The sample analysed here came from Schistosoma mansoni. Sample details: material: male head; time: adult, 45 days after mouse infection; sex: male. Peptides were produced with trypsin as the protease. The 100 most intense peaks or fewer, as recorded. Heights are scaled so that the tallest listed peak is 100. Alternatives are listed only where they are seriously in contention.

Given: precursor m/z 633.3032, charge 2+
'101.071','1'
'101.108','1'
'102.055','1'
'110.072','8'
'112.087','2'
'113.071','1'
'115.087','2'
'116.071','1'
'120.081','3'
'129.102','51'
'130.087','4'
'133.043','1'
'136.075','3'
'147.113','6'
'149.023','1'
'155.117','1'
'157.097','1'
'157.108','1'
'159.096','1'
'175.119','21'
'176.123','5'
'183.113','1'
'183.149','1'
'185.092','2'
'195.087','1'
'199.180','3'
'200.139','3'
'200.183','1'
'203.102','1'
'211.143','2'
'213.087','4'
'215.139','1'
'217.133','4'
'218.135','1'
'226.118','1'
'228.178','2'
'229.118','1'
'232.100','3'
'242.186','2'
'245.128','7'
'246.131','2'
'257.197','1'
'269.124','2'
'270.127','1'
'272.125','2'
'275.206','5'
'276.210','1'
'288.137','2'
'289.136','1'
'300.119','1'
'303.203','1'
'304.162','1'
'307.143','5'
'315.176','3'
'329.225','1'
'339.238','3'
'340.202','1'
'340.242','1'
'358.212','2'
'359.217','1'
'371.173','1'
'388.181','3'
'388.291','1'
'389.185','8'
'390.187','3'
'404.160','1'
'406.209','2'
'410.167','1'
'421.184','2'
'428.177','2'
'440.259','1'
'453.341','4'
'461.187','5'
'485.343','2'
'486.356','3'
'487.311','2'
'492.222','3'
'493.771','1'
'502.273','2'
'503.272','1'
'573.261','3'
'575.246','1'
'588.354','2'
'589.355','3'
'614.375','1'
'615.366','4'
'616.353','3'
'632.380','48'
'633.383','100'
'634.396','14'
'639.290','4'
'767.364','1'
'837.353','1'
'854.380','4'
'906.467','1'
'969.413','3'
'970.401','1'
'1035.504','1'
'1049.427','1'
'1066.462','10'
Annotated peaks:
y1	147.113
y2	307.143
y3	421.184
y4	492.222
y5	639.290
y7	854.380
y8	969.413
y9	1066.462
b2	200.139
y1-H2O	129.102
y1-NH3	130.087
y3-NH3	404.160
y7-NH3	837.353
y9-NH3	1049.427
b2-NH3	183.113
Imm-Q	101.071
Imm-K	101.108
Imm-F	120.081
Imm-C(cam)	133.043
Hits:
1) AKPDSQFANC[Carbamidomethyl]K (near certain)
Modifications: carbamidomethylation on C10 | Elemental formula: C53H84N16O18S | Calculated mass: 1264.5870 Da | Explained intensity: 23% | Precursor neutral mass: 1264.592 Da | Peptide ends: one end was not made by the enzyme